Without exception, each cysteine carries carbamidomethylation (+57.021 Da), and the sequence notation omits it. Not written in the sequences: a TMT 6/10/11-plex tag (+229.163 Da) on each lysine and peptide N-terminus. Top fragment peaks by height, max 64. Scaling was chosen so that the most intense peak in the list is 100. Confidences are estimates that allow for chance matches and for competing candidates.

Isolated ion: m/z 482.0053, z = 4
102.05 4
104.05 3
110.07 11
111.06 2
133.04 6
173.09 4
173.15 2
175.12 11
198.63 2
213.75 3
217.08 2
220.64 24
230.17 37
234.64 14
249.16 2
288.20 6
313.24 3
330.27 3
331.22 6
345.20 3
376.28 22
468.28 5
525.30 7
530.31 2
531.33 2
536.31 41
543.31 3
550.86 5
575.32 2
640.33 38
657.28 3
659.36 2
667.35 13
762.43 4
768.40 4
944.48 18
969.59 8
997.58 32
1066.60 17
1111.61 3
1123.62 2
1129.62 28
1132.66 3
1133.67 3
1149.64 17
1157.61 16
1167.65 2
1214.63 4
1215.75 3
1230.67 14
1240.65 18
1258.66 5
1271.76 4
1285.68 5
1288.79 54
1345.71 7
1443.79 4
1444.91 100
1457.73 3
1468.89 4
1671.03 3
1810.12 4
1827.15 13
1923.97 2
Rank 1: THGN(deam)KCTMCK
Conf.: very strong
Also possible: none close
Calculated monoisotopic mass: 1923.9937 Da
Precursor error: -0.9 ppm
Matched intensity: 49%
Cleavages seen: 9 of 9
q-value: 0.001
Species: Homo sapiens
Observed mass: 1923.992 Da
Order taken from the database: none
Fragment annotation: immonium M (104.05), immonium H (110.07), immonium C(cam) (133.04), tag ion (230.17), b2(2+) (234.64), b1 (331.22), y1 (376.28), b2 (468.28), b3 (525.30), internal GN(deam)K (530.31), y2 (536.31), b4 (640.33), y3 (667.35), y4 (768.40), a5 (969.59), b5 (997.58), a6 (1129.62), b6 (1157.61), a7 (1230.67), b7-H2O (1240.65), b7 (1258.66), y6 (1285.68), y8 (1457.73)

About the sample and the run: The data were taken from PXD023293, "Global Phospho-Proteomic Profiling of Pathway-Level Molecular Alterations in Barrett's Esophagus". In terms of species, the sample is from Homo sapiens. Sample details: material: esophageal biopsy; multiplexed: Barrett's esophagus, paired adjacent normal and non-Barrett's control biopsies. Digestion enzyme: trypsin. Measured on Q Exactive HF-X. Charge deconvolution was applied to those fragments whose charge was readable.